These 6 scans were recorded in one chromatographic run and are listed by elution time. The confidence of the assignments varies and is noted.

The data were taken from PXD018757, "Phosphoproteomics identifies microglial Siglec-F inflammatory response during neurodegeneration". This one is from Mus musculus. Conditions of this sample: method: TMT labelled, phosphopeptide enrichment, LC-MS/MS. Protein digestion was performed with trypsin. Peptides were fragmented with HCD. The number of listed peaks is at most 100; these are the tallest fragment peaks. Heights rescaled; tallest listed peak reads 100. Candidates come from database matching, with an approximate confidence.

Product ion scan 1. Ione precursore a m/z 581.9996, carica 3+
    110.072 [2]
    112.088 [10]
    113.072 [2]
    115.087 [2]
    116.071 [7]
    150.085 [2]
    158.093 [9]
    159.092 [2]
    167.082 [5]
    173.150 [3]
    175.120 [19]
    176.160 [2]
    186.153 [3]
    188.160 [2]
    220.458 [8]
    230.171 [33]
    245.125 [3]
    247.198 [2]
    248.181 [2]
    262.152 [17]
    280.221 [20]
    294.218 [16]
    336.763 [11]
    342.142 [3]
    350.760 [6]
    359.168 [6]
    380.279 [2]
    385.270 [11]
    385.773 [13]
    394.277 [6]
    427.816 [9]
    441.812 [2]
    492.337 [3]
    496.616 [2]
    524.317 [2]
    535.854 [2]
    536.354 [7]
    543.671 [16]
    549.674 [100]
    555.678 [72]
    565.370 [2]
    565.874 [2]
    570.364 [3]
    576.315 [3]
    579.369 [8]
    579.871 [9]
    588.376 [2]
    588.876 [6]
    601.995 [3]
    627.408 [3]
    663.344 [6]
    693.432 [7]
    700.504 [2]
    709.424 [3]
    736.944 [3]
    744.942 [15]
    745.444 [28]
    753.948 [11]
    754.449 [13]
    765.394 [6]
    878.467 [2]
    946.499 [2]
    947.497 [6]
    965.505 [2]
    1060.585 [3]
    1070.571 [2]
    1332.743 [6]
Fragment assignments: y1 +R 175.120 | y2 +S 262.152 | y5 +SLN 576.315 | y6 +S 663.344 | b1²⁺ +[TMT6plex]-K[TMT6plex] 294.218 | b2²⁺ +L 350.760 | y1-NH3 158.093 | y2-NH3 245.125 | y3-NH3 359.168 | y9-H3PO4 946.499 | b3-H3PO4²⁺ 385.270 | b4-H3PO4²⁺ 441.812 | b5-H3PO4²⁺ 492.337 | b6-H3PO4²⁺ 535.854 | b7-H3PO4²⁺ 579.369 | Imm-R-NH3 112.088 | whole tag 230.171 | b7-H3PO4²⁺+i 579.871
Best candidate: [TMT6plex]-K[TMT6plex]LS[Phospho]LTSSLNSR (prob. 80%) or [TMT6plex]-K[TMT6plex]LSLT[Phospho]SSLNSR (prob. 20%)
From protein: Ras-specific guanine nucleotide-releasing factor 2 (Rasgrf2, P70392)

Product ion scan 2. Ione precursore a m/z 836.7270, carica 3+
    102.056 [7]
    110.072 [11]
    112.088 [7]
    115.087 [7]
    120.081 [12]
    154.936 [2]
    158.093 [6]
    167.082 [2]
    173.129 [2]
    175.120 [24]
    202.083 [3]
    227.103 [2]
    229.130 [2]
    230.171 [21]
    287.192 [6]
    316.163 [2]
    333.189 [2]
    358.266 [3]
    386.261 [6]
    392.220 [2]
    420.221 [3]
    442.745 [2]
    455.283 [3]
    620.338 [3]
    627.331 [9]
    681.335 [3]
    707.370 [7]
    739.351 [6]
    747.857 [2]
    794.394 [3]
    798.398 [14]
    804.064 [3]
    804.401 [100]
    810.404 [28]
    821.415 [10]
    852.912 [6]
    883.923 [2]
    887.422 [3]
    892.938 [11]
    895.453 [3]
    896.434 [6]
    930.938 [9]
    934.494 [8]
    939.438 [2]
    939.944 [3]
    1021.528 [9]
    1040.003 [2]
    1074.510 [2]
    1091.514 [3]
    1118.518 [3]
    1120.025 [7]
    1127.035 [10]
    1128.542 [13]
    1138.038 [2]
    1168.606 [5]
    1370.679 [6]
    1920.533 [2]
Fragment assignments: y1 +R 175.120 | y3 +SA 333.189 | y4 +S 420.221 | y6 +SI 620.338 | y7 +S 707.370 | y8 +N 821.415 | y9 +L 934.494 | y10 +S 1021.528 | y11 +F 1168.606 | b1 +[TMT6plex]-G 287.192 | b2 +V 386.261 | y1-NH3 158.093 | y2-NH3 229.130 | y3-NH3 316.163 | y16-NH3²⁺ 883.923 | b3-H3PO4 455.283 | b5-H3PO4 627.331 | b6-H3PO4²⁺ 392.220 | b16-H3PO4²⁺ 939.438 | a2 358.266 | precursor-H3PO4³⁺ 804.064 | internal-NS 202.083 | Imm-E 102.056 | Imm-R-NH3 112.088 | Imm-F 120.081 | whole tag 230.171 | b16-H3PO4²⁺+i 939.944
Best candidate: [TMT6plex]-GVS[Phospho]GDREENSFSLNSSISSAR (prob. 98%)
Modified residues: a TMT 6/10/11-plex tag on the N-terminus and phosphorylation on S3 | Monoisotopic mass: 2507.1492 Da | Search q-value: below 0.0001 | From protein: Microtubule-associated protein 2 (Map2, P20357)

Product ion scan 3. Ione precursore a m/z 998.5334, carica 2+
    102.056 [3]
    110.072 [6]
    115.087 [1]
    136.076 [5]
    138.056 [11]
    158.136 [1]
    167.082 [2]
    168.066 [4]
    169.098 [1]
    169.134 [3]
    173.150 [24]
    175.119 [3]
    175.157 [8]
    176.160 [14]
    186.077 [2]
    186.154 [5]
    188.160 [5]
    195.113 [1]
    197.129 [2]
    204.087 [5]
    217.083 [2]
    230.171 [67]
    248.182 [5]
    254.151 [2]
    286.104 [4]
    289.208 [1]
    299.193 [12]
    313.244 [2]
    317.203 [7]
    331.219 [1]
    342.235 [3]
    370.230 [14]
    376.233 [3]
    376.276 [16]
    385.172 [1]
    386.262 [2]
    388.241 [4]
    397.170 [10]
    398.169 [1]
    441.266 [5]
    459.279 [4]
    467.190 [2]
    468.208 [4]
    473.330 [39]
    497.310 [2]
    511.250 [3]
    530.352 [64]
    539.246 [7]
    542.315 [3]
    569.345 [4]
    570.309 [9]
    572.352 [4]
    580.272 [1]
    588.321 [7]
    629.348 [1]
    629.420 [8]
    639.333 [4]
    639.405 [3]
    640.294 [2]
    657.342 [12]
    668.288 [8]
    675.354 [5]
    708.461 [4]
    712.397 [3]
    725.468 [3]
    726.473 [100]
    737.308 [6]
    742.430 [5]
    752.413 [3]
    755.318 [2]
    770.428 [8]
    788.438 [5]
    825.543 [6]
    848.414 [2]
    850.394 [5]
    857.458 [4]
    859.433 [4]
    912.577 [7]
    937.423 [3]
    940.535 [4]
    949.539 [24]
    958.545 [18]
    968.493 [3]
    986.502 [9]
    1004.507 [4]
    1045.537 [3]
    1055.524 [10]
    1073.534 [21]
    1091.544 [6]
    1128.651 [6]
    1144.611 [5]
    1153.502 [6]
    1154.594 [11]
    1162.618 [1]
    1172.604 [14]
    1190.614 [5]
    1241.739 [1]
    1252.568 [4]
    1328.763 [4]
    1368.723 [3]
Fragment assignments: y1 +K[TMT6plex] 376.276 | y2 +P 473.330 | y3 +G 530.352 | y4 +V 629.420 | y5 +P 726.473 | y6 +V 825.543 | y7 +S 912.577 | y9 +SE 1128.651 | y10 +I 1241.739 | y11 +S 1328.763 | b1 +[TMT6plex]-S[Phospho] 397.170 | b2 +A 468.208 | b3 +A 539.246 | b4 +E 668.288 | b5 +S 755.318 | b2-H3PO4 370.230 | b3-H3PO4 441.266 | b4-H3PO4 570.309 | b5-H3PO4 657.342 | b5-H2O 737.308 | b6-H3PO4 770.428 | b6-H2O 850.394 | b7-H3PO4 857.458 | b7-H2O 937.423 | b8-H3PO4 986.502 | b9-H3PO4 1073.534 | b9-H2O 1153.502 | b10-H3PO4 1172.604 | b10-H2O 1252.568 | b12-H3PO4 1368.723 | a3 511.250 | a4 640.294 | precursor-H3PO4²⁺ 949.539 | internal-VP-CO 169.134 | internal-VP 197.129 | internal-ES 217.083 | internal-PVG 254.151 | Imm-E 102.056 | whole tag 230.171
Best candidate: [TMT6plex]-S[Phospho]AAESISESVPVGPK[TMT6plex] (prob. 99%)
Modified residues: a TMT 6/10/11-plex tag on the N-terminus, phosphorylation on S1 and a TMT 6/10/11-plex tag on K15 | Monoisotopic mass: 1995.0331 Da | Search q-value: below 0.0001 | From protein: Ubiquitin carboxyl-terminal hydrolase 5 (Usp5, P56399)

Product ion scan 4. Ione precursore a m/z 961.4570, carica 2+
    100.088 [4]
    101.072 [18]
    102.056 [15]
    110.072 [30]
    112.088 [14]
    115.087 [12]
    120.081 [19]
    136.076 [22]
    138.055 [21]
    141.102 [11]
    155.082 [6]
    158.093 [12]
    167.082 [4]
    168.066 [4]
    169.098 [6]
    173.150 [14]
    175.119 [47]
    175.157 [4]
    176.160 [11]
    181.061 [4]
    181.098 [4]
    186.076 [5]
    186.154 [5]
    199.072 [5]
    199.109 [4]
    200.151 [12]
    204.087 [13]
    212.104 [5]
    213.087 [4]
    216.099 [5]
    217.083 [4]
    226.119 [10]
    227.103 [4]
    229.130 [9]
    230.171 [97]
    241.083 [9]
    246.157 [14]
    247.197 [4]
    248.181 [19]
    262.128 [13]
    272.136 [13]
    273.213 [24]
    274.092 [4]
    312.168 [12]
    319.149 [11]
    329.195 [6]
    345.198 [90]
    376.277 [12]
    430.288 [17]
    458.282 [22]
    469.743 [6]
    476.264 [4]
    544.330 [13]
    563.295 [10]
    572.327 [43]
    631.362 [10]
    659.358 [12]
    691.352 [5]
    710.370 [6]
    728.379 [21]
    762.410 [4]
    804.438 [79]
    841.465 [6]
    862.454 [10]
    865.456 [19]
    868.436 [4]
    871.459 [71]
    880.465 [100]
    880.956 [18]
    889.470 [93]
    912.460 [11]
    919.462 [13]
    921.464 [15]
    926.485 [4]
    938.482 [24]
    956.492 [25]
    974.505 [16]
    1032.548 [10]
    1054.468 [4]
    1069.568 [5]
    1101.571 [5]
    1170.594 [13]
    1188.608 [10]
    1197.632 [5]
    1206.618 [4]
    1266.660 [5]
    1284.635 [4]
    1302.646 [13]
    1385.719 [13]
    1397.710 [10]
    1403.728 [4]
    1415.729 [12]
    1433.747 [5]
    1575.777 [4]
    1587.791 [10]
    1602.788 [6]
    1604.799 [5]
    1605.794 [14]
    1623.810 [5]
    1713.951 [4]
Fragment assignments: y1 +R 175.119 | y2 +A 246.157 | y7 868.436 | b1 +[TMT6plex]-D 345.198 | b2 +L 458.282 | b3 +N 572.327 | b4 +S 659.358 | b7 +S[Phospho]ID 1054.468 | y1-NH3 158.093 | y2-NH3 229.130 | y3-CH4SO 329.195 | y4-CH4SO 476.264 | y5-CH4SO 563.295 | y6-CH4SO 691.352 | y7-CH4SO 804.438 | y8-CH4SO 919.462 | y9-CH4SO 1032.548 | b5-H3PO4 728.379 | b6-H3PO4 841.465 | b7-H3PO4 956.492 | b8-H3PO4 1069.568 | b9-H3PO4 1197.632 | a2 430.288 | a3 544.330 | a4 631.362 | precursor-H3PO4²⁺ 912.460 | Imm-Q 101.072 | Imm-R-NH3 112.088 | Imm-F 120.081 | whole tag 230.171
Best candidate: [TMT6plex]-DLNSS[Phospho]IDLQSFM[Oxidation]AR (prob. 95%)
Modified residues: a TMT 6/10/11-plex tag on the N-terminus, phosphorylation on S5 and oxidation on M12 | Monoisotopic mass: 1920.8855 Da | From protein: Ras/Rap GTPase-activating protein SynGAP (Syngap1, F6SEU4)

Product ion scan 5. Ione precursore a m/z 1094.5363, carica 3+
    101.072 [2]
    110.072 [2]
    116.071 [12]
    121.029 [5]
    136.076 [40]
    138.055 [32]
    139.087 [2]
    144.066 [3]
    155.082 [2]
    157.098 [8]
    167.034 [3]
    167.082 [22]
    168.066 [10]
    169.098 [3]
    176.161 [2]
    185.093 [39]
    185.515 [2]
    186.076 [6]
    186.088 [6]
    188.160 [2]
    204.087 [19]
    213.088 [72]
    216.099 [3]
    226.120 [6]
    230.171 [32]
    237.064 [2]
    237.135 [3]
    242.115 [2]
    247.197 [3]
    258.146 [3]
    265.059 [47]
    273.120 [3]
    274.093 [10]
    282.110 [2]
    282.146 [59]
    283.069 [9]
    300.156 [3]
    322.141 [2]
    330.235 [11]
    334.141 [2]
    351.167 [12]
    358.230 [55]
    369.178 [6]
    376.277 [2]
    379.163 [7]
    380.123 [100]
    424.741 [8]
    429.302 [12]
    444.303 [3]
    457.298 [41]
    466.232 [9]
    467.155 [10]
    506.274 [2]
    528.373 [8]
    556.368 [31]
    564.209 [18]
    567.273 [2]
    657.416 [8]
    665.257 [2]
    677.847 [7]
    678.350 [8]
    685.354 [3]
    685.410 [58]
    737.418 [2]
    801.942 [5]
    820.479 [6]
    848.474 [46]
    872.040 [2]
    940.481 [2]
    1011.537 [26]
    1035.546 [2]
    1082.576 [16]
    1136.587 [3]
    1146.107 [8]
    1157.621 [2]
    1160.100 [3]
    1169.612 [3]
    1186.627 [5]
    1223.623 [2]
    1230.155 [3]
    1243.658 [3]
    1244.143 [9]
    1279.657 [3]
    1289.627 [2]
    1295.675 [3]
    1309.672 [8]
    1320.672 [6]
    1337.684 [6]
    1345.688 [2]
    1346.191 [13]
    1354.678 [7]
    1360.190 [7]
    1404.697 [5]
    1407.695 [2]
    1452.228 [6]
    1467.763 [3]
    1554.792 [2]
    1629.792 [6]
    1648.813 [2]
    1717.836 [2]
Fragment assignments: y1 +P 116.071 | y2 +S[Phospho] 283.069 | y3 +P 380.123 | y4 +S 467.155 | y5 +P 564.209 | y6 +T 665.257 | b1 +[TMT6plex]-Q 358.230 | b2 +V 457.298 | b3 +V 556.368 | b4 +E 685.410 | b5 +Y 848.474 | b6 +Y 1011.537 | b7 +A 1082.576 | b8 +S 1169.612 | b10 +QG 1354.678 | b11 +I 1467.763 | b12 +S 1554.792 | b22²⁺ 1243.658 | y2-H3PO4 185.093 | y2-H2O 265.059 | y3-H3PO4 282.146 | y4-H3PO4 369.178 | y5-H3PO4 466.232 | y14-H3PO4 1404.697 | b9-H2O 1279.657 | a1 330.235 | a2 429.302 | a3 528.373 | a4 657.416 | a5 820.479 | internal-PG 155.082 | internal-AP 169.098 | internal-QG 186.088 | internal-SQ 216.099 | internal-PGA 226.120 | internal-SPG 242.115 | internal-GIS 258.146 | internal-SQG 273.120 | internal-YAS 322.141 | Imm-Q 101.072 | Imm-Y 136.076 | whole tag 230.171
Best candidate: [TMT6plex]-QVVEYYASQGISPGAPRPSTPAMTPSPS[Phospho]P (prob. 99%)
Modified residues: a TMT 6/10/11-plex tag on the N-terminus and phosphorylation on S28 | Monoisotopic mass: 3280.5678 Da | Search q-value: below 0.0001 | From protein: Copine-6 (Cpne6, Q9Z140)

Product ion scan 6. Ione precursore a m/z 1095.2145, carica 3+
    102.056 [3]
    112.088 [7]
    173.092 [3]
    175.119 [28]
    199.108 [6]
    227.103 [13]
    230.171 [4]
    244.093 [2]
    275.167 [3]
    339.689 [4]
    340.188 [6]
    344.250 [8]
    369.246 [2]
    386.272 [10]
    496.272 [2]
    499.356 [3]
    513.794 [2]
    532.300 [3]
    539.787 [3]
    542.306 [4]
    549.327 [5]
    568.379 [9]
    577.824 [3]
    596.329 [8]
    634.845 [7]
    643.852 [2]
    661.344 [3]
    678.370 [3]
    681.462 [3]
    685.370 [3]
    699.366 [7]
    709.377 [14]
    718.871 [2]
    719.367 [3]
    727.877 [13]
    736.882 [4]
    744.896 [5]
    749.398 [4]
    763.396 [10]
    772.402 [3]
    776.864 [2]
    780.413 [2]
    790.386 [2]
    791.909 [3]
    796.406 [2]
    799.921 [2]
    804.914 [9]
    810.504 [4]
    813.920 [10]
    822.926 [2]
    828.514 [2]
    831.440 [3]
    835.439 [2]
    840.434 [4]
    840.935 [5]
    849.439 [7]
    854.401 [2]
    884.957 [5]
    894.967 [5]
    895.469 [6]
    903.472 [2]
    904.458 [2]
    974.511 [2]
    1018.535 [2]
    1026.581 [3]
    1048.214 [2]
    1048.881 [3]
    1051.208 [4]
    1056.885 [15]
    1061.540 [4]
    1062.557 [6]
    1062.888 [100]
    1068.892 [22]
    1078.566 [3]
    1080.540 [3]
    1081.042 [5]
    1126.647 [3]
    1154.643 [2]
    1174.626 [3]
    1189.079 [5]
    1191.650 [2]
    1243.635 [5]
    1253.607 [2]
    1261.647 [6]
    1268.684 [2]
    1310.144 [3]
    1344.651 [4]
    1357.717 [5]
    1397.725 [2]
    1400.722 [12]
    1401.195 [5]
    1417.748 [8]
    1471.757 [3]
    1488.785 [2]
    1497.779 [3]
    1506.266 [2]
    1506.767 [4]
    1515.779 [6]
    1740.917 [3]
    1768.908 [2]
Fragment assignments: y1 +R 175.119 | y4 +AFR 549.327 | y4²⁺ 275.167 | y5 +E 678.370 | y5²⁺ 339.689 | y8²⁺ +ALE 496.272 | y9 +S 1078.566 | y9²⁺ 539.787 | y10 +L 1191.650 | y10²⁺ 596.329 | y12 +PE 1417.748 | y12²⁺ 709.377 | y13 +A 1488.785 | y13²⁺ 744.896 | y14²⁺ +A 780.413 | y17²⁺ +GAT 894.967 | y21²⁺ 1080.540 | b1 +[TMT6plex]-R 386.272 | b2 +L 499.356 | b5 +SLE 828.514 | b12²⁺ 776.864 | y4-NH3 532.300 | y5-NH3 661.344 | y6-NH3 790.386 | y7-NH3 903.472 | y8-NH3 974.511 | y9-NH3 1061.540 | y10-NH3 1174.626 | y12-NH3 1400.722 | y13-NH3 1471.757 | b3-H2O 568.379 | b4-H2O 681.462 | b5-H2O 810.504 | b7-H3PO4 1026.581 | b7-H3PO4²⁺ 513.794 | b8-H3PO4²⁺ 542.306 | b9-H3PO4 1154.643 | b9-H3PO4²⁺ 577.824 | b10-H3PO4 1268.684 | b10-H3PO4²⁺ 634.845 | b11-H3PO4 1397.725 | b11-H3PO4²⁺ 699.366 | b12-H3PO4²⁺ 727.877 | b13-H3PO4²⁺ 763.396 | b14-H3PO4²⁺ 813.920 | b14-NH3²⁺ 854.401 | b15-H3PO4²⁺ 849.439 | b16-H3PO4 1768.908 | b16-H3PO4²⁺ 884.957 | b27-H3PO4²⁺ 1506.266 | precursor-H3PO4³⁺ 1062.557 | internal-AT 173.092 | internal-PE-CO 199.108 | internal-PE 227.103 | internal-NE 244.093 | internal-PEL 340.188 | Imm-E 102.056 | Imm-R-NH3 112.088 | whole tag 230.171 | y17²⁺+i 895.469 | y21²⁺+i 1081.042 | b27-H3PO4²⁺+i 1506.767
Best candidate: [TMT6plex]-RLSLES[Phospho]EGANEGATAAPELSALEEAFRR (prob. 55%) or [TMT6plex]-RLS[Phospho]LESEGANEGATAAPELSALEEAFRR (prob. 40%)
From protein: Tubulin polymerization-promoting protein (Tppp, Q7TQD2)